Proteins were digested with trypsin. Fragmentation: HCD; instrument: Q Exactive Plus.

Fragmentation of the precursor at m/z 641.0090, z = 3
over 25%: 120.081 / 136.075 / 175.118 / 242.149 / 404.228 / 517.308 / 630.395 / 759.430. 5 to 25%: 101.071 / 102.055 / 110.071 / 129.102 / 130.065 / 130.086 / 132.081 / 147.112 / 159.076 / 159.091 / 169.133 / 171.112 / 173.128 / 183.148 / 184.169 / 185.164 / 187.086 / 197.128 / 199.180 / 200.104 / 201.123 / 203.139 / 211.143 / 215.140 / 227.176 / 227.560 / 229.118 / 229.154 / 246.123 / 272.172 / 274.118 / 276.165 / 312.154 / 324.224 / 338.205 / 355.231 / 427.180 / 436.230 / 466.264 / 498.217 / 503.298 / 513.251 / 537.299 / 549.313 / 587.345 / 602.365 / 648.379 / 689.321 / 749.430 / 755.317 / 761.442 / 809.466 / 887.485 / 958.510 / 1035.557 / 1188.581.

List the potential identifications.
[-17.0265]-QLLQAPVDDAQEILQTR 99%

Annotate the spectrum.
immonium Q (101.071); immonium E (102.055); y1 (175.118); a2 (197.128); y2 (276.165); int PVD (312.154); b3 (338.205); int LLQ (355.231); y3 (404.228); int PVDD (427.180); b4 (466.264); int PVDDA (498.217); y4 (517.308); b5 (537.299); y5 (630.395); y6 (759.430); y7 (887.485); y8 (958.510); y10 (1188.581)

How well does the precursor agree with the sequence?
+5.2 ppm, based on a calculated m/z of 641.0057.

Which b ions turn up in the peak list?
b3, b4 and b5.